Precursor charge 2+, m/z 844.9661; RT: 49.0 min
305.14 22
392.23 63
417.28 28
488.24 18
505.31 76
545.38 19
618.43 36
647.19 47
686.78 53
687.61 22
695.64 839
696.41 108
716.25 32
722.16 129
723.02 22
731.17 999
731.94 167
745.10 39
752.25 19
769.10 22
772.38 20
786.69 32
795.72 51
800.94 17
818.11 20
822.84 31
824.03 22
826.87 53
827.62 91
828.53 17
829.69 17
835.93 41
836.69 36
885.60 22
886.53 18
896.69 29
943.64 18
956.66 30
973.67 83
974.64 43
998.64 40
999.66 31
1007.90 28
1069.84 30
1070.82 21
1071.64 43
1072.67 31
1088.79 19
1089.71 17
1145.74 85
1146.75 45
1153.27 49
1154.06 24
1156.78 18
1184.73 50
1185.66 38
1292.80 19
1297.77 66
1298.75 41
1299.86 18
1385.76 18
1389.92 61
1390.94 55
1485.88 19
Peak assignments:
305.14 → y(3) +TGK
392.23 → y(4) +S
505.31 → y(5) +L
618.43 → y(6) +I
973.67 → y(9) +KNL
1145.74 → y(11) +GD
1389.92 → y(13) +PF
695.64 → y(13) 2+
731.17 → y(14) 2+ +A
795.72 → y(15) 2+ +E
716.25 → b(7)
1184.73 → b(11)
1297.77 → b(12) +L
1485.88 → b(14) +ST
827.62 → y(8)-H2O
956.66 → y(9)-NH3
722.16 → y(14)-H2O 2+
974.64 → y(9) isotope
1146.75 → y(11) isotope
1185.66 → b(11) isotope
1298.75 → b(12) isotope
1390.94 → y(13) isotope
What it could be:
  VEAPFGDKNLILSTGK (prob. 0.99)
Modified residues: none
Molecular formula: C76H125N19O24
Backbone bonds with an ion: 10 of 15
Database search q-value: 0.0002
Residues whose order the peaks leave open: P4-F5, G6-D7, K8-L10, G15-K16

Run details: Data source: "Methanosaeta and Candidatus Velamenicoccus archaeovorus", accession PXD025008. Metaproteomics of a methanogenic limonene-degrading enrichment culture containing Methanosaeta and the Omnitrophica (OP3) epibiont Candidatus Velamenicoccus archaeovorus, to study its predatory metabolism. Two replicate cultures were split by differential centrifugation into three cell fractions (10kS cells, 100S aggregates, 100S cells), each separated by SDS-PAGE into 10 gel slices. Protein cleavage by trypsin. The instrument was LTQ Orbitrap Velos, and the fragmentation method was CID. Expect fragment mass errors of up to 0.5 m/z.